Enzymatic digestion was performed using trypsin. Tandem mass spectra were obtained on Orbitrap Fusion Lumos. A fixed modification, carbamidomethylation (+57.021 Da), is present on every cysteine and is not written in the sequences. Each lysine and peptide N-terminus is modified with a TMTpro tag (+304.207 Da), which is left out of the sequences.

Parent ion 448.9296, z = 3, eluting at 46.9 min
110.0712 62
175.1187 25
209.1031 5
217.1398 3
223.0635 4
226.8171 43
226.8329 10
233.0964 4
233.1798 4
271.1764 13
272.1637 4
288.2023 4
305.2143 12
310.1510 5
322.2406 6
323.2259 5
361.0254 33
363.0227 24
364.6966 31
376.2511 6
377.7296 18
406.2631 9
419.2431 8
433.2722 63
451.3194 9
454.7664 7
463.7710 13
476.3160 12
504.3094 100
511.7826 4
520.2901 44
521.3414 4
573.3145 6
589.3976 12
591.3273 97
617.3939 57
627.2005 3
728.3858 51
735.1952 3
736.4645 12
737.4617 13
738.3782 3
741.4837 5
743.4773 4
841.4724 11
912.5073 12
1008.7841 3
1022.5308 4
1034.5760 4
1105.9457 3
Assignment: QALHATMLR
Match probability: 0.99
Modifications: only the fixed ones
Precursor mass error: +0.1 ppm
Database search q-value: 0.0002
Observed mass: 1343.767 Da
Marked peaks: 110.0712: Imm-H; 175.1187: y1; 209.1031: HA internal; 233.0964: TM internal; 271.1764: y2-NH3; 288.2023: y2; 305.2143: tag ion; 310.1510: HAT internal; 364.6966: y6 2+; 377.7296: b4 2+; 419.2431: y3; 433.2722: b1; 454.7664: b6-H2O 2+; 463.7710: b6 2+; 476.3160: a2; 504.3094: b2; 520.2901: y4; 573.3145: y5-H2O; 589.3976: a3; 591.3273: y5; 617.3939: b3; 728.3858: y6; 841.4724: y7; 912.5073: y8